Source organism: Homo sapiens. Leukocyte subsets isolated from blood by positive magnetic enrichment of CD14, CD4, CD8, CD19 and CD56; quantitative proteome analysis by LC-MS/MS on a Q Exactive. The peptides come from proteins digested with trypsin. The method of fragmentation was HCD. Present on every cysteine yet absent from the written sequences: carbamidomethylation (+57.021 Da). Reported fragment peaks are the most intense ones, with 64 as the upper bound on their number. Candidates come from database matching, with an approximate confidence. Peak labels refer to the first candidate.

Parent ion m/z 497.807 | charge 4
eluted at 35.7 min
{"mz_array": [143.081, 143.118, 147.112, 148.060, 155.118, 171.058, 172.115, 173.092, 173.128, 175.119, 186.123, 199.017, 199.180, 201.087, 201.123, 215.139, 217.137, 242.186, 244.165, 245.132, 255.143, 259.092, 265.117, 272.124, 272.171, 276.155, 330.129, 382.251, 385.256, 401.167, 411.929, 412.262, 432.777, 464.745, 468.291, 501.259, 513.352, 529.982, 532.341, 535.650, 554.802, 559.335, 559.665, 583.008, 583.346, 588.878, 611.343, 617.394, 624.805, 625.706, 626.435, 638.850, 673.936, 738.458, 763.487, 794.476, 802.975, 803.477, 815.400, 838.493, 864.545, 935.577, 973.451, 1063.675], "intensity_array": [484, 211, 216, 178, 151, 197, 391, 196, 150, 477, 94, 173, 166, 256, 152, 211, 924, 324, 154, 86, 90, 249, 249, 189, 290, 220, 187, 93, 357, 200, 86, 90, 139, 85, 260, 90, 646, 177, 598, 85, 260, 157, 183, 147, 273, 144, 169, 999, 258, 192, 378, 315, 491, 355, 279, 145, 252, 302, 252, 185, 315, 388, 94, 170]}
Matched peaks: 175.119 y1+ +R | 272.171 y2+ +P | 385.256 y3+ +L | 513.352 y4+ +K | 626.435 y5+ +I | 763.487 y6+ +H | 382.251 y6++ | 864.545 y7+ +T | 432.777 y7++ | 935.577 y8+ +A | 468.291 y8++ | 1063.675 y9+ +K | 532.341 y9++ | 588.878 y10++ +I | 617.394 y11++ +G | 411.929 y11+++ | 673.936 y12++ +I | 738.458 y13++ +E | 802.975 y14++ +E | 535.650 y14+++ | 838.493 y15++ +A | 559.335 y15+++ | 583.008 y16+++ +A | 625.706 y17+++ +K | 242.186 b2+ +LK | 255.143 y2-NH3+ | 794.476 y14-NH3++ | 143.081 AA internal | 173.092 AT internal | 201.087 AE internal | 259.092 EE internal | 272.124 AAE internal | 330.129 AEE internal | 401.167 AAEE internal | 412.262 y11+++ M+1 | 559.665 y15+++ M+1 | 583.346 y16+++ M+1 | 803.477 y14++ M+1
Proposed sequence: LKAAEEIGIKATHIKLPR
Conf.: 0.99
Lower-ranked matches: none
Formula: C90H158N26O24; Calculated monoisotopic mass: 1987.1942 Da; Bonds covered: 17 of 17; Species: Homo sapiens; Order not fixed by the main ion series: none